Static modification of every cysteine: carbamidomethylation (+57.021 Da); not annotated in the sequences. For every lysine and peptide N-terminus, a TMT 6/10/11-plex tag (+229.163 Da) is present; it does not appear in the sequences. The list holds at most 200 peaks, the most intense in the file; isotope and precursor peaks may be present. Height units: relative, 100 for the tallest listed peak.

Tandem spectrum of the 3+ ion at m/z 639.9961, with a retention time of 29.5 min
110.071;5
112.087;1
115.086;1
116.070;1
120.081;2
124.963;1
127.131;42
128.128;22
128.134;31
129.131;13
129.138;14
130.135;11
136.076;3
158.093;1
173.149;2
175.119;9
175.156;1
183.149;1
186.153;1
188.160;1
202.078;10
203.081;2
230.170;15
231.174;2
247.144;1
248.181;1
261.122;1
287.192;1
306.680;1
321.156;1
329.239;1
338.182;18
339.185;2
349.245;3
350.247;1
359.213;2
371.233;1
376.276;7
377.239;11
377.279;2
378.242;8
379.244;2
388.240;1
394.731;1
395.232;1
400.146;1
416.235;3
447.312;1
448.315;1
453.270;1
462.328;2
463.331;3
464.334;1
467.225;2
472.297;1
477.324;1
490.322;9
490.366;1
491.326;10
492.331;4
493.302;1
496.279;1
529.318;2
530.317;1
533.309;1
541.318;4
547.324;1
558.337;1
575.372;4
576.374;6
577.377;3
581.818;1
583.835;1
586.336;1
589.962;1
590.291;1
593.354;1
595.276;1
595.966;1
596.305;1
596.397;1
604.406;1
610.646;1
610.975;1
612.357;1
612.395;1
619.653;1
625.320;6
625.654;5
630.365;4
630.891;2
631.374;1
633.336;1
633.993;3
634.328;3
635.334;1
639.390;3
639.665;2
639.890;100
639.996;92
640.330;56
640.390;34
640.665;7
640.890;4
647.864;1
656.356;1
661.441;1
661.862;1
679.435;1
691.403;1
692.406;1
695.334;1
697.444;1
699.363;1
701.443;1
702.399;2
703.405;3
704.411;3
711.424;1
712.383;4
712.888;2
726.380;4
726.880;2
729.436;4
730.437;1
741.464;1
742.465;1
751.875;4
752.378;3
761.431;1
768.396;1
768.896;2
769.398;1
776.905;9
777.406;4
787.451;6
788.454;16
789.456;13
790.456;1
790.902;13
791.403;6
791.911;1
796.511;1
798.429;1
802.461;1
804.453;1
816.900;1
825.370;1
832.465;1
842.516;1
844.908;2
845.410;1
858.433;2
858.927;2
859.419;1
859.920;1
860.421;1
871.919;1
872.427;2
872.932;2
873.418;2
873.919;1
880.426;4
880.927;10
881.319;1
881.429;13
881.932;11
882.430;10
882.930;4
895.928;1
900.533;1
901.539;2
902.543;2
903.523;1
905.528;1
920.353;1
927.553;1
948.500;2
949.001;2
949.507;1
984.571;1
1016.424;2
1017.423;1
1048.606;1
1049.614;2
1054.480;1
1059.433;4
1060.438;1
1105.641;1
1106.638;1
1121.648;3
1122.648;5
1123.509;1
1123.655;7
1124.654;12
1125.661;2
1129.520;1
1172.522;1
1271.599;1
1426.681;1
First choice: GEITVIGATTQEEYR with a sodium ion in place of a proton (+21.982 Da); the site is not settled, 90%
Precursor neutral mass: 1916.966 Da
Identified fragments: immonium R-NH3 at 112.087; tag reporter at 127.131; tag reporter at 128.128; tag reporter at 128.134; tag reporter at 129.131; tag reporter at 129.138; tag reporter at 130.135; immonium Y at 136.076; y1-NH3 at 158.093; y1 at 175.119; intact tag at 230.170; intact tag M+1 at 231.174; b1 at 287.192; y2-NH3 at 321.156; y2 at 338.182; y2 M+1 at 339.185; a2 at 388.240; b2 at 416.235; y3 at 467.225; b3 at 529.318; b3 M+1 at 530.317; y10²⁺ at 595.276; b4-H2O at 612.357; b4 at 630.365; b4 M+1 at 631.374; parent-H2O³⁺ at 633.993; parent-H2O³⁺ M+1 at 634.328; parent³⁺ at 639.996; parent³⁺ M+1 at 640.330; parent³⁺ M+2 at 640.665; y12²⁺ at 695.334; a5 at 701.443; b5-H2O at 711.424; b5 at 729.436; b5 M+1 at 730.437; y13²⁺ at 751.875; y13²⁺ M+1 at 752.378; b6 at 842.516; y9-NH3 at 1059.433; y9-NH3 M+1 at 1060.438; y10-NH3 at 1172.522

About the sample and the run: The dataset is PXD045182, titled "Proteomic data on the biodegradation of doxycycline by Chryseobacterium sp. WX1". Sample species: Chryseobacterium sp. P567. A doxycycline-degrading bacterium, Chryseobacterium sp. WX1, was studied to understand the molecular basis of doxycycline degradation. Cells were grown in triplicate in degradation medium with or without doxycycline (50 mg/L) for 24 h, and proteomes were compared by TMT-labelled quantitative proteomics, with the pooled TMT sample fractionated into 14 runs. Sample conditions: strain: WX1; material: cells; time: 24 h; medium: doxycycline degradation medium. The protease here was trypsin. MS instrument: Orbitrap Exploris 480 | fragmentation: HCD.